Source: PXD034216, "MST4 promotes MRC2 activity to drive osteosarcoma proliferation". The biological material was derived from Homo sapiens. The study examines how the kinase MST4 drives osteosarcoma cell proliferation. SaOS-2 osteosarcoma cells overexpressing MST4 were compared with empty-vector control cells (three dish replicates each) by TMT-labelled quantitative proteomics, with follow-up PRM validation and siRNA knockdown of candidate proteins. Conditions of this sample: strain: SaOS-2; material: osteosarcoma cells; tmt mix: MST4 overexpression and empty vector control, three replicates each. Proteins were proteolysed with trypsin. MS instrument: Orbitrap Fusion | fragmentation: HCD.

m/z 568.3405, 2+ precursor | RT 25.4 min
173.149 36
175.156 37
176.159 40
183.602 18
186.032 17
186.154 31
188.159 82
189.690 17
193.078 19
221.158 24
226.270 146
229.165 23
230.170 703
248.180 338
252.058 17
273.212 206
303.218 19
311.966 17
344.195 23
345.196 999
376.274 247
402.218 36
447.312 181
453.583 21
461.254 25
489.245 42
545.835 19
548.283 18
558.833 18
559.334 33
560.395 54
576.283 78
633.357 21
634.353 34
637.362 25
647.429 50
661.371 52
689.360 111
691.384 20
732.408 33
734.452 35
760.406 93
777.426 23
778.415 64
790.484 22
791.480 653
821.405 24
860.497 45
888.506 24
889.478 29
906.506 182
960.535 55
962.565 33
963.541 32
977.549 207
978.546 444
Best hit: (+229.16)-DGSLSAK(+229.16)
Reliability: favoured
Lower-ranked matches: (+229.16)-DGSSLAK(+229.16) (outside chance)
Neutral mass: 1134.666 Da
Peak identities under the best match: 230.170 tag ion | 345.196 b1 | 376.274 y1 | 402.218 b2 | 447.312 y2 | 461.254 a3 | 489.245 b3 | 559.334 precursor-H2O 2+ | 647.429 y4 | 661.371 a5 | 689.360 b5 | 732.408 a6 | 734.452 y5 | 760.406 b6 | 791.480 y6